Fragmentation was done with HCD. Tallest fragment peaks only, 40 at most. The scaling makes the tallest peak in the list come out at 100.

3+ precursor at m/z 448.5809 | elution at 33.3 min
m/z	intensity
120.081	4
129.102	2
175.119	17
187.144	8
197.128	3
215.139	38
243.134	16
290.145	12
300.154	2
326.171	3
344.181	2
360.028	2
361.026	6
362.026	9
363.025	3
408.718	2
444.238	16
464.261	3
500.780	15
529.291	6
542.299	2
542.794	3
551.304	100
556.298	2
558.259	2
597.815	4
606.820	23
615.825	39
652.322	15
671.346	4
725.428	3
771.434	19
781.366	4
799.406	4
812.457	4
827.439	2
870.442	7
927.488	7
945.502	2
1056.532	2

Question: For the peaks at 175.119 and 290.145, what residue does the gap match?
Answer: A residue mass of 115.027, that of aspartate (D), matches the observed gap of 115.026.

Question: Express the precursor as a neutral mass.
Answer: A neutral mass of 1342.721 Da follows from (m/z − 1.00728) × 3.

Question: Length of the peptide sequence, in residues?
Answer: The peptide is 11 residues long.

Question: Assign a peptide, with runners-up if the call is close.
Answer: LETLAQLREDR
Match confidence: 0.99

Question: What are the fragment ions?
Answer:
y_1	175.119
y_2	290.145
y_6²⁺	408.718
y_7²⁺	444.238
y_8²⁺	500.780
y_9²⁺	551.304
y_10²⁺	615.825
b_2	243.134
b_3	344.181
y_4-NH3	558.259
y_5-NH3	671.346
y_6-NH3	799.406
y_7-NH3	870.442
y_9-H2O²⁺	542.299
y_9-NH3²⁺	542.794
y_10-H2O²⁺	606.820
b_3-H2O	326.171
a_2	215.139

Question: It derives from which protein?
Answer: Enoyl-CoA hydratase domain-containing protein 2, mitochondrial (ECHDC2, Q86YB7), residues 65 to 75.

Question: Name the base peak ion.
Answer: The peak at m/z 551.304 is y_9²⁺: the last 9 residues (TLAQLREDR), charge 2+.

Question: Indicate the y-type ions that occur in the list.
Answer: y1, y2, y6, y7, y8, y9 and y10.

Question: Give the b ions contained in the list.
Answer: b2 and b3.